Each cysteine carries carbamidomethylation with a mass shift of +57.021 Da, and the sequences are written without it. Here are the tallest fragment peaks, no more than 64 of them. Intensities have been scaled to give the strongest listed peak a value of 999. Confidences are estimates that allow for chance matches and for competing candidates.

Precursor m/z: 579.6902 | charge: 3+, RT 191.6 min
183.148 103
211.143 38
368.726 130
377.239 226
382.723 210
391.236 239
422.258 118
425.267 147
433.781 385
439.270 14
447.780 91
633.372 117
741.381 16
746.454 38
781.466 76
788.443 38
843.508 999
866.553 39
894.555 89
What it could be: {"TRKPANLIPLMTLLR": 0.90}
Modified residues: none
Calculated mass: 1736.0495 Da
Share of listed intensity explained: 69%
Bond coverage: 4 of 14
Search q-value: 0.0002
Protein match: Aldolase/synthase (PP_1791, Q88LY5)
Precursor neutral mass: 1736.049 Da
Peak labels: 183.148: internal IP-CO, 211.143: internal IP, 382.723: b7-NH3^2, 391.236: b7^2, 422.258: y7^2, 447.780: b8^2, 633.372: y5, 746.454: y6, 781.466: b7, 843.508: y7, 866.553: a8, 894.555: b8

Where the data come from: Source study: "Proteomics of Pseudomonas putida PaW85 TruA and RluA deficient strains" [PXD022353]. The biological source of the sample is Pseudomonas putida KT2440. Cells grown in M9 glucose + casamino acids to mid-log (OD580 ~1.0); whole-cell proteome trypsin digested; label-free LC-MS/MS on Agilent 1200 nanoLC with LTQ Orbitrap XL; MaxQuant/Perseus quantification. The sample: strain: PaW85 (KT2440 isogenic); material: whole cells; genotype: wild type; medium: M9 glucose + casamino acids; time: mid-log phase. Digestion protease: trypsin. Acquisition instrument: LTQ Orbitrap XL.